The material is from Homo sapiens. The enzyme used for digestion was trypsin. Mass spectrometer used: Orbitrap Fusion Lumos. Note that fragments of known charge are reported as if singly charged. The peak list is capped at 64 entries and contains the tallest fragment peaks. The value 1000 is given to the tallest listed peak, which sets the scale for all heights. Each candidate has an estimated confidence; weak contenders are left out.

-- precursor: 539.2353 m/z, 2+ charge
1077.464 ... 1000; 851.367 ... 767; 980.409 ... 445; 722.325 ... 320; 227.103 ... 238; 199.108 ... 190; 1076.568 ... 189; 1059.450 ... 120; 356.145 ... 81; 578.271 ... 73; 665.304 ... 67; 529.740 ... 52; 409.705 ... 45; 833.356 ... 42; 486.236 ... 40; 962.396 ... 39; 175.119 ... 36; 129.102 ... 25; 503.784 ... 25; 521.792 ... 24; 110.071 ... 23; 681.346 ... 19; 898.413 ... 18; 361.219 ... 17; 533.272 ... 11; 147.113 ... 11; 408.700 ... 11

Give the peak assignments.
175.119 [y1+] | 361.219 [y3+] | 578.271 [y5+] | 665.304 [y6+] | 722.325 [y7+] | 851.367 [y8+] | 980.409 [y9+] | 227.103 [b2+] | 356.145 [b3+] | 833.356 [y8-H2O+] | 962.396 [y9-H2O+] | 199.108 [a2+] | 1077.464 [p+]

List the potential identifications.
PEEGSGC[+57.0215]SVR
Match confidence: 0.99